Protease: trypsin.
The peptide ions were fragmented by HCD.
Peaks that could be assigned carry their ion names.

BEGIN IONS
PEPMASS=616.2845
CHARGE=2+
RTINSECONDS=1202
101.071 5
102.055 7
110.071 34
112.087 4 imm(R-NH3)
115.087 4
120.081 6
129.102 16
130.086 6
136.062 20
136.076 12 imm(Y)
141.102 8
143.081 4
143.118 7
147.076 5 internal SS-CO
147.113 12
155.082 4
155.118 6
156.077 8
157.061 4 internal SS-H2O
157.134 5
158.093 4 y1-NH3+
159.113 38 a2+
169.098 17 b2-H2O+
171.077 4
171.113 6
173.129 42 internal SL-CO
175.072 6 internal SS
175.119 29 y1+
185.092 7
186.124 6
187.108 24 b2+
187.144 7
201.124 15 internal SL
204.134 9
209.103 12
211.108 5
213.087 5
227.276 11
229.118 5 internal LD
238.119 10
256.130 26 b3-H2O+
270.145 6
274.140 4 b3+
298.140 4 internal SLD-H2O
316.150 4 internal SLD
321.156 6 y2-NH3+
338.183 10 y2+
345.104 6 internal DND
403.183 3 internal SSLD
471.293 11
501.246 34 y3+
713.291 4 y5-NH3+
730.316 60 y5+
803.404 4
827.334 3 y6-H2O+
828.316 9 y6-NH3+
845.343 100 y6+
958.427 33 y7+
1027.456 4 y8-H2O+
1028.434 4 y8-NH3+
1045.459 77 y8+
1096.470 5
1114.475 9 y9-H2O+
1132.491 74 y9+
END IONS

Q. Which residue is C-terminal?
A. R, that is, arginine.

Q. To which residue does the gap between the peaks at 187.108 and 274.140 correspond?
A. The observed gap, 87.032, agrees with the residue mass of serine (S), 87.032.

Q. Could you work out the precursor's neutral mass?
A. 1230.554 Da. Working: subtract the proton mass 1.00728 from the m/z, then multiply by 2.

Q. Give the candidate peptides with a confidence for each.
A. VSSLDNDYYR
Probability correct: 99%

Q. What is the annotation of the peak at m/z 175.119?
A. That's y1+ at m/z 175.119, in other words the last residue (R), charge 1+.

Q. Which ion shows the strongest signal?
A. The peak at m/z 845.343 is y6+: the last 6 residues (DNDYYR), charge 1+.

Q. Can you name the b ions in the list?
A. b2 and b3.